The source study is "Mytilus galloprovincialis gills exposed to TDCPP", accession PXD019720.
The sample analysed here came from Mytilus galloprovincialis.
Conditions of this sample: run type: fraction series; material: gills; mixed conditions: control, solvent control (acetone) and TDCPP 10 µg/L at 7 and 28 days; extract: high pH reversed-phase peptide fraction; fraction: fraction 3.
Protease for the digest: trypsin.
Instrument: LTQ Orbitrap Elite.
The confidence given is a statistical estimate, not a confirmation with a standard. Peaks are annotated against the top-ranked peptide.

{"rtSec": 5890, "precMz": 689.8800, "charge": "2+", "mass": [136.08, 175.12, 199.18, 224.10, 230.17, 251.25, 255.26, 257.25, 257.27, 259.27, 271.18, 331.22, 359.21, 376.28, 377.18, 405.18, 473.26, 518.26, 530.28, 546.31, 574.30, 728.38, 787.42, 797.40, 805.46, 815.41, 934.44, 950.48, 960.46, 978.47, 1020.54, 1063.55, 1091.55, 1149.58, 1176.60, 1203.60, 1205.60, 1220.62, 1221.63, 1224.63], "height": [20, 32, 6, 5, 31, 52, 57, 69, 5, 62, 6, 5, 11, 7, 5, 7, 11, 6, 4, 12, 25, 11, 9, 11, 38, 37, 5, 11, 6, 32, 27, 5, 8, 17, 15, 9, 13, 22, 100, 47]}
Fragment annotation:
  175.12 y1
  805.46 y7
  1020.54 y9
  359.21 b1
  473.26 b2
  574.30 b3
  728.38 b5
  815.41 b6
  978.47 b7
  1091.55 b8
  271.18 y2-NH3
  797.40 b6-H2O
  960.46 b7-H2O
  331.22 a1
  546.31 a3
  787.42 a6
  950.48 a7
  405.18 internal-PGSY
  518.26 internal-PGSYL
  136.08 immonium Y
  230.17 tag ion
First choice: (+229.16)-ENTPGSYLIR (confidence 99%)
Formula: C58[13C]4H100N15[15N]O19
Precursor error: -0.1 ppm
Share of listed intensity explained: 42%
Backbone bonds with an ion: 8 of 9
From protein: Uncharacterized protein (MGAL_10B078685, A0A8B6CQW2)
Protein's organism: Mytilus galloprovincialis
Neutral mass: 1377.745 Da